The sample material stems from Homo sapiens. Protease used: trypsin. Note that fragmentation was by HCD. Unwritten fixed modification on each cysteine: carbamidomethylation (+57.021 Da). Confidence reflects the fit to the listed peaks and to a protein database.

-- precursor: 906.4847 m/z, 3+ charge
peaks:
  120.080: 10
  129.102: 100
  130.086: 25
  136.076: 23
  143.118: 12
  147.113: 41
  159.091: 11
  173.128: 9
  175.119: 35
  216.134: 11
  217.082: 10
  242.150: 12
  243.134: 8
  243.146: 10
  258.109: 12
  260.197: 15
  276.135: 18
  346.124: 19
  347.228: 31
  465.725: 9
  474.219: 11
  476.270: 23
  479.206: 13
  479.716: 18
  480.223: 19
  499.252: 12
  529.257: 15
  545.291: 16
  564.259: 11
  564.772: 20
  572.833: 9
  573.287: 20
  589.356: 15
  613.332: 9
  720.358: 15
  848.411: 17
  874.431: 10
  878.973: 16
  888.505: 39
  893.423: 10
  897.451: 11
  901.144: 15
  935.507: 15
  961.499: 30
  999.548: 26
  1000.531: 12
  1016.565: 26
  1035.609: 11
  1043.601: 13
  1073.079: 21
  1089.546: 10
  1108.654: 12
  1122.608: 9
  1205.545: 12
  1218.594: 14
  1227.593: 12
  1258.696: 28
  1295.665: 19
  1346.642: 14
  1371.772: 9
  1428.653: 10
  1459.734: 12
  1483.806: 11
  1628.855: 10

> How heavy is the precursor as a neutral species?
From (m/z − 1.00728) × 3 we get 2716.432 Da.

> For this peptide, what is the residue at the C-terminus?
Residue: lysine (K).

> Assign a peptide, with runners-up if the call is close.
1. KSEEVFQLQEQINKQGLEIESLK (very strong)

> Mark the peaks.
y1-H2O 129.102 | y1 147.113 | y8 888.505 | y3 347.228 | b8 961.499 | y11 1258.696 | y17++ 999.548 | y9 1016.565 | y1-NH3 130.086 | y4 476.270 | y18++ 1073.079 | b5 573.287 | int(SEE) 346.124 | int(FQ) 276.135 | b7 848.411 | b9++ 545.291 | y15++ 878.973 | b6 720.358 | y5 589.356 | y2 260.197 | y16++ 935.507 | b10 1218.594 | b11 1346.642 | int(QE) 258.109 | b17++ 1000.531 | b12 1459.734 | int(QL) 242.150 | int(QLQE) 499.252 | b4 474.219 | b2 216.134 | imm(F) 120.080 | int(SE) 217.082 | b9 1089.546 | int(NK) 243.146 | y14 1628.855 | y12 1371.772 | y19++ 1122.608 | y10++ 572.833 | int(LE) 243.134

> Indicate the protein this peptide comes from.
Golgin subfamily B member 1 (GOLGB1, Q14789), residues 1335 to 1357.